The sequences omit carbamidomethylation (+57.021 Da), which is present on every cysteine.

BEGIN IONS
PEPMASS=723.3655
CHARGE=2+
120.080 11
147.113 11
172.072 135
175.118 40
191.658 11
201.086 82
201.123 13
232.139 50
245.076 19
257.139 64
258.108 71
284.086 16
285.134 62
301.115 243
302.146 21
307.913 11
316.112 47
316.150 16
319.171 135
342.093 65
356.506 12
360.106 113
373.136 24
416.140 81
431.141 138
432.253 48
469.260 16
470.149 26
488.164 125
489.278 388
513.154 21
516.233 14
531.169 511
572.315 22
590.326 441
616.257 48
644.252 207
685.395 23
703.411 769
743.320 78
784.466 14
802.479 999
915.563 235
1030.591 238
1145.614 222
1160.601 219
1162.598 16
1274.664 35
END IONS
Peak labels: 172.072 is b2, 175.118 is y1, 201.086 is AE internal, 201.123 is LS internal, 232.139 is y2, 245.076 is ED internal, 301.115 is b3, 302.146 is y3-NH3, 316.112 is AED internal, 319.171 is y3, 342.093 is EDD-H2O internal, 360.106 is EDD internal, 416.140 is b4, 431.141 is AEDD internal, 432.253 is y4, 489.278 is y5, 513.154 is b5-H2O, 531.169 is b5, 572.315 is y6-H2O, 590.326 is y6, 616.257 is a6, 644.252 is b6, 685.395 is y7-H2O, 703.411 is y7, 743.320 is b7, 784.466 is y8-H2O, 802.479 is y8, 915.563 is y9, 1030.591 is y10, 1145.614 is y11, 1274.664 is y12
Peptide candidates:
#1 [Carbamyl]-GAEDDIVLTGLSGR (prob. 0.90)
Elemental formula: C59H100N18O24 | Mass error: +0.5 ppm | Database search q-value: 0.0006 | Stretches of unproven order: G1-A2

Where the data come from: The study's record names Spodoptera frugiperda and Trichoplusia ni. Conditions of this sample: strain: High Five; material: cells; extract: tryptic peptides, high pH reversed-phase prefractionated; method: MaxQuant Andromeda peak list, HCD FTMS. Digestion: trypsin. Fragment peaks have been charge-reduced to 1+ wherever their charge could be determined.